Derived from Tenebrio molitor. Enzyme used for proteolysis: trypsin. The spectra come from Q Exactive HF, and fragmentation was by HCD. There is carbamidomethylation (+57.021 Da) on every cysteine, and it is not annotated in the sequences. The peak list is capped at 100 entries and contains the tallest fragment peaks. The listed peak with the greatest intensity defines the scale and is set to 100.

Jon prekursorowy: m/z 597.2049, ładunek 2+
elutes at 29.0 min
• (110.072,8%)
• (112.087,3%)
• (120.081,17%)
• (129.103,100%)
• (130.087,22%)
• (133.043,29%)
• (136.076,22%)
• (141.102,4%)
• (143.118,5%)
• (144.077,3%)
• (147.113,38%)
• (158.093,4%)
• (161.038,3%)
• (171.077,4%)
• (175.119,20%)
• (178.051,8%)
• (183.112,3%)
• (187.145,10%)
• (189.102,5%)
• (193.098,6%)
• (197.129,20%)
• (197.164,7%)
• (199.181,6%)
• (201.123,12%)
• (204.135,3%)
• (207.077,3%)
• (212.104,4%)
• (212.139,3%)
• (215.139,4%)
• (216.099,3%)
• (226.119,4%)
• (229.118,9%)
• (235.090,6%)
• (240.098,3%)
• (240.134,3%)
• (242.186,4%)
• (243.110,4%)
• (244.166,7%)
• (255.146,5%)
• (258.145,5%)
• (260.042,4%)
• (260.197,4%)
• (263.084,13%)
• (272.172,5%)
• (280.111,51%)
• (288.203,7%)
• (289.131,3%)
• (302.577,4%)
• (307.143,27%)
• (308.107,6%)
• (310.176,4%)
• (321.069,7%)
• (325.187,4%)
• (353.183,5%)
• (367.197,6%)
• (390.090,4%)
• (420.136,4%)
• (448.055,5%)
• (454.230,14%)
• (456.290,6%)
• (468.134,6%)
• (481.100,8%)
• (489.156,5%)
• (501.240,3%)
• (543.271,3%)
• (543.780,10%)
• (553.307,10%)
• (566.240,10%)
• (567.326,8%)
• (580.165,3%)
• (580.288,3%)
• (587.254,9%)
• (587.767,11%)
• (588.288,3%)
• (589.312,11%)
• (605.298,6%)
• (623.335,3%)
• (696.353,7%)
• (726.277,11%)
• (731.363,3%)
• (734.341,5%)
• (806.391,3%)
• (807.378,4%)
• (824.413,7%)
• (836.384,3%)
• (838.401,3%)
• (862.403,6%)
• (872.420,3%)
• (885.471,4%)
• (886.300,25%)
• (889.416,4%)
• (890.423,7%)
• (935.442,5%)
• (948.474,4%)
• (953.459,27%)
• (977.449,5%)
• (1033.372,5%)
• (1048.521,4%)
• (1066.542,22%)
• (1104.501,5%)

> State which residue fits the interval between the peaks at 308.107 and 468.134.
Gap: 160.027 | Match: cysteine (C) with carbamidomethylation | Residue mass: 160.031

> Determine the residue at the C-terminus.
Lysine, i.e. K.

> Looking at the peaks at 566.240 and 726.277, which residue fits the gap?
The residue matching the gap of 160.037 is cysteine (C) with carbamidomethylation, residue mass 160.031.

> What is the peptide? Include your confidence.
CFCCCVCK
Match probability: 99%

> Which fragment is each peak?
129.10 = y1-H2O, 280.11 = a2, 147.11 = y1, 133.04 = a1, 307.14 = y2, 886.30 = y6, 130.09 = y1-NH3, 120.08 = imm. F, 726.28 = y5, 566.24 = y4, 481.10 = int CCC, 468.13 = b3, 308.11 = b2, 1033.37 = y7, 420.14 = int CCV, 289.13 = y2-H2O, 580.17 = int CCCV
Further peaks fit a co-eluting peptide: KLEQEISGYK [z=2] - 242.19 = b2, 310.18 = y2, 367.20 = y3, 454.23 = y4, 696.35 = y6, 824.41 = y7, 885.47 = b8, 953.46 = y8, 1066.54 = y9